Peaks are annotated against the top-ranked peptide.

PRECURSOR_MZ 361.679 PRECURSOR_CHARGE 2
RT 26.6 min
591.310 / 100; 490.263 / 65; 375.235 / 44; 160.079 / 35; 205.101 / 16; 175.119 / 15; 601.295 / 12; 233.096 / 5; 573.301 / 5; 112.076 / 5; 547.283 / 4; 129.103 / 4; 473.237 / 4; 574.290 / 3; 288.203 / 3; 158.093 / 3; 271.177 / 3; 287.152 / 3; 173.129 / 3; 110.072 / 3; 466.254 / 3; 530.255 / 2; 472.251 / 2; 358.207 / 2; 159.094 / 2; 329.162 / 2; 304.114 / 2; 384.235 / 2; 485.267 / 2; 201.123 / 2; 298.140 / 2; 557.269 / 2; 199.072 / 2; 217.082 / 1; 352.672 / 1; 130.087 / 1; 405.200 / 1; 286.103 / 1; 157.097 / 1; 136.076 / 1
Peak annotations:
  175.119 y1 +R
  288.203 y2 +L
  375.235 y3 +S
  490.263 y4 +D
  591.310 y5 +T
  233.096 b2 +MT
  158.093 y1-NH3
  271.177 y2-NH3
  358.207 y3-NH3
  472.251 y4-H2O
  473.237 y4-NH3
  573.301 y5-H2O
  287.152 y5-H2O²⁺
  205.101 a2
  352.672 parent-H2O²⁺
  173.129 internal SL-CO
  199.072 internal TD-H2O
  201.123 internal SL
  217.082 internal TD
  286.103 internal TDS-H2O
  304.114 internal TDS
Ranking:
1. MTDSLR - firm
Modified residues: none; Theoretical neutral mass: 721.3429 Da; Intensity explained: 77%; Cleavages seen: 5 of 5; Order not fixed by the main ion series: none

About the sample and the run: The sample analysed here came from Homo sapiens. The protease here was trypsin. Fragmentation mode: HCD.